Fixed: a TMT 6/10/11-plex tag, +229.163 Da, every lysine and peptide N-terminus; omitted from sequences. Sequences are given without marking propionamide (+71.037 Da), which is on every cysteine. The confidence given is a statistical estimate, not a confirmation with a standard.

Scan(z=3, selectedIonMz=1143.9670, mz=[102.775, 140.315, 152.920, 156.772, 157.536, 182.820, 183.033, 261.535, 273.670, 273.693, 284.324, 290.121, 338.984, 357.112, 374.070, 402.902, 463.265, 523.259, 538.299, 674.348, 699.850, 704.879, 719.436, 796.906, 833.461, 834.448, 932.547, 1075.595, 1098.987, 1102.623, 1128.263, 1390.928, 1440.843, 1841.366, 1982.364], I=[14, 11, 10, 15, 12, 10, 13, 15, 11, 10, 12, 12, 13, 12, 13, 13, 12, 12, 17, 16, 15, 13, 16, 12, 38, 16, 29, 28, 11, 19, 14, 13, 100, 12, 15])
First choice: LQDAFSALGQSCLLELPQIAVVGGQSAGK (prob. 60%); or something unlisted (prob. 40%)
Peak assignments: 719.436: y5, 833.461: y7, 932.547: y8, 1075.595: b8, 1102.623: y10, 1440.843: y13

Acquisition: Biological source: Mus musculus. The study asks how loss of fatty acid 2-hydroxylase (FA2H), the cause of spastic paraplegia 35, changes the protein make-up of central nervous system myelin. Brain myelin from wild-type and FA2H knockout mice aged 6, 13 and 17 months was compared by TMT-labelled quantitative proteomics. Protease used: trypsin. What were the spectra measured on? LTQ Orbitrap Velos. Note that fragments of known charge are reported as if singly charged.